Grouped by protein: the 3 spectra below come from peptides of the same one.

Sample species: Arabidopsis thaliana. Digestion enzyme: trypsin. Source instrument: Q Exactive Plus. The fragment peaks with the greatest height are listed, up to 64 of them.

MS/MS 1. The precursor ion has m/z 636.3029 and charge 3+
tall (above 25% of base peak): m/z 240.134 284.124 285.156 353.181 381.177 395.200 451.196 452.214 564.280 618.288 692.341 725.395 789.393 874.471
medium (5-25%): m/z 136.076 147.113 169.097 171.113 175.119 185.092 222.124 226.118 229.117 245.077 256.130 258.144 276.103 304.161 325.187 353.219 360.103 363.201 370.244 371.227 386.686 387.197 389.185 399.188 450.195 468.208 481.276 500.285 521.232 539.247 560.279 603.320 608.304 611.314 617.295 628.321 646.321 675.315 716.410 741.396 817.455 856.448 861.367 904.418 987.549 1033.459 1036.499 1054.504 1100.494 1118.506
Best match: EKLGAM(+15.99)LDEDPQLM(+15.99)ER
Match confidence: near certain
Marked peaks:
y1: 175.119
y2: 304.161
y3: 451.196
y4: 564.280
y5: 692.341
y6: 789.393
y6^2: 395.200
y7: 904.418
y8: 1033.459
b2: 258.144
b3: 371.227
b6: 646.321
b10: 1118.506
y3-CH4SO: 387.197
y4-CH4SO: 500.285
y5-NH3: 675.315
y6-CH4SO: 725.395
y6-CH4SO^2: 363.201
y6-NH3^2: 386.686
b2-H2O: 240.134
b3-H2O: 353.219
b5-H2O: 481.276
b7-H2O: 741.396
b10-CH4SO: 1054.504
b10-H2O: 1100.494
internal-GAM(+15.99): 276.103
internal-DED: 360.103
internal-KLGA: 370.244
internal-QLM(+15.99): 389.185

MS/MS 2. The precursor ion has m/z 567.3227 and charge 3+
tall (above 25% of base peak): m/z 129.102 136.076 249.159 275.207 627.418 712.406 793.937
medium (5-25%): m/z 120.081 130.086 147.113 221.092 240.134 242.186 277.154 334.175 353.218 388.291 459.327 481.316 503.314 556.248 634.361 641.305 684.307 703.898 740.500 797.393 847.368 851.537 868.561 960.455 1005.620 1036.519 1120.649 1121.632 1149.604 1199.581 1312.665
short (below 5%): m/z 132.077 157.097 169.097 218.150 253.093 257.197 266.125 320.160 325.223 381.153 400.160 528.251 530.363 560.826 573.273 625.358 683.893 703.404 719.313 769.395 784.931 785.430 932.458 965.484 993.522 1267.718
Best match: IYGVFDHQLPAALKK
Match confidence: near certain
Marked peaks:
y1: 147.113
y2: 275.207
y3: 388.291
y4: 459.327
y5: 530.363
y6: 627.418
y7: 740.500
y8: 868.561
y9: 1005.620
y9^2: 503.314
y10: 1120.649
y10^2: 560.826
y11: 1267.718
y11^2: 634.361
y12^2: 683.893
y13^2: 712.406
y14^2: 793.937
b2: 277.154
b3: 334.175
b8: 960.455
b12: 1312.665
y1-H2O: 129.102
y1-NH3: 130.086
y2-H2O: 257.197
y8-NH3: 851.537
y11-H2O^2: 625.358
y13-H2O^2: 703.404
y13-NH3^2: 703.898
y14-H2O^2: 784.931
y14-NH3^2: 785.430
a2: 249.159
a8: 932.458
internal-GV: 157.097
internal-PA: 169.097
internal-YG: 221.092
internal-PAA: 240.134
internal-LK: 242.186
internal-DH: 253.093
internal-HQ: 266.125
internal-YGV: 320.160
internal-LPAA: 353.218
internal-DHQ: 381.153
internal-FDH: 400.160
internal-PAALK: 481.316
F immonium: 120.081
Y immonium: 136.076

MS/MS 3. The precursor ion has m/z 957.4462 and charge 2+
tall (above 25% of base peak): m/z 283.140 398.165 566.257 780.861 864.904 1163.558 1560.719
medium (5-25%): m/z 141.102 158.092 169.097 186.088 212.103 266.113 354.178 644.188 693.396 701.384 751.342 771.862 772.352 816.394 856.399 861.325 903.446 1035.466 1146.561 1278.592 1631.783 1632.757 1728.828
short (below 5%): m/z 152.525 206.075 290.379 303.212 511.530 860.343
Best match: NAPAPNADPYSDNHFRK
Match confidence: near certain
Marked peaks:
y2: 303.212
y5: 701.384
y7: 903.446
y9: 1163.558
y10: 1278.592
y13: 1560.719
y13^2: 780.861
y14: 1631.783
y14^2: 816.394
y15: 1728.828
y15^2: 864.904
b2: 186.088
b3: 283.140
b4: 354.178
b8: 751.342
y13-H2O^2: 771.862
y13-NH3^2: 772.352
y15-NH3^2: 856.399
b3-NH3: 266.113
a2: 158.092
internal-AP-CO: 141.102
internal-AP: 169.097
internal-PN: 212.103
internal-PNAD: 398.165
internal-PAPNAD: 566.257

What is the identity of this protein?
Phragmoplastin DRP1C (DRP1C, Q8LF21).

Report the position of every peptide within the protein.
IYGVFDHQLPAALKK (361-375), NAPAPNADPYSDNHFRK (509-525), EKLGAMLDEDPQLMER (575-590).

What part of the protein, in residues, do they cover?
48/614 residues (8%).